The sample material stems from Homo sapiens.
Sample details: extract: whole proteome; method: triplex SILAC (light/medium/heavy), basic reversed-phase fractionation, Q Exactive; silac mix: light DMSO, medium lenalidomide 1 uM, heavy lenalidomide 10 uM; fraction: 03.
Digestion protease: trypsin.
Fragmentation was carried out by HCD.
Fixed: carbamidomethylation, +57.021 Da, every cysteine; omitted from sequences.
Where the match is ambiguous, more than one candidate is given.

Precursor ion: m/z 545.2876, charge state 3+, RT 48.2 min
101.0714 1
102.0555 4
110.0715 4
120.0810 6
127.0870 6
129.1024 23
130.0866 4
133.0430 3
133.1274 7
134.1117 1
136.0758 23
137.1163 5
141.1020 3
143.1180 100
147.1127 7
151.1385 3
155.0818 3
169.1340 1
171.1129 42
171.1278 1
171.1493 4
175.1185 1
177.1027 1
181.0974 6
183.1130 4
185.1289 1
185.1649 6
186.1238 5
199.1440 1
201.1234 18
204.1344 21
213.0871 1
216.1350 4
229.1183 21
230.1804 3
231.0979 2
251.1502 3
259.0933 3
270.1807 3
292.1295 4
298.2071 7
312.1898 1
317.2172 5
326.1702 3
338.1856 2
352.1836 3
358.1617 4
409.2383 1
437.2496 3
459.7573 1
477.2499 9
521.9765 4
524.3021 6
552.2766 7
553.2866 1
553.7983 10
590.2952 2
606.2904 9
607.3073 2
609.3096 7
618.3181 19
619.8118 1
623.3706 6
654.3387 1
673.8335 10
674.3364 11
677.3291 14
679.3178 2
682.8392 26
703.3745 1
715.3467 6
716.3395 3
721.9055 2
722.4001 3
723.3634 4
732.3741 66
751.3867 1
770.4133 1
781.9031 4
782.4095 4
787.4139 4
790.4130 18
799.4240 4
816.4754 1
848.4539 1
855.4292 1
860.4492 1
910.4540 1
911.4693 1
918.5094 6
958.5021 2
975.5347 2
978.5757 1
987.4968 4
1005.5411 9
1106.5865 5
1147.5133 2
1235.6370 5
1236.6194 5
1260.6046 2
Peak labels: 147.1127 y1, 204.1344 y2, 317.2172 y3, 477.2499 y4, 606.2904 y5, 677.3291 y6, 790.4130 y7, 918.5094 y8, 459.7573 y8(2+), 1005.5411 y9, 1106.5865 y10, 553.7983 y10(2+), 1235.6370 y11, 618.3181 y11(2+), 682.8392 y12(2+), 732.3741 y13(2+), 781.9031 y14(2+), 171.1129 b2, 270.1807 b3, 716.3395 b7, 129.1024 y1-H2O, 130.0866 y1-NH3, 186.1238 y2-H2O, 609.3096 y11-H2O(2+), 673.8335 y12-H2O(2+), 723.3634 y13-H2O(2+), 143.1180 a2, 171.1493 VV-CO internal, 185.1289 LA internal, 199.1440 VV internal, 201.1234 VE-CO internal, 213.0871 ET-H2O internal, 216.1350 SK internal, 229.1183 VE internal, 231.0979 ET internal, 259.0933 EE internal, 358.1617 VEE internal, 102.0555 E immonium, 133.0430 C(cam) immonium, 674.3364 y12-H2O(2+) M+1, 782.4095 y14(2+) M+1
ID: AVVEETSKLAECIGK
Conf.: 99%
Modifications: only the fixed ones | Matched intensity: 73% | Bonds covered: 14 of 14 | Source protein: E3 ubiquitin-protein ligase MYCBP2 (MYCBP2, O75592) | Precursor neutral mass: 1632.841 Da | Order not fixed by the main ion series: none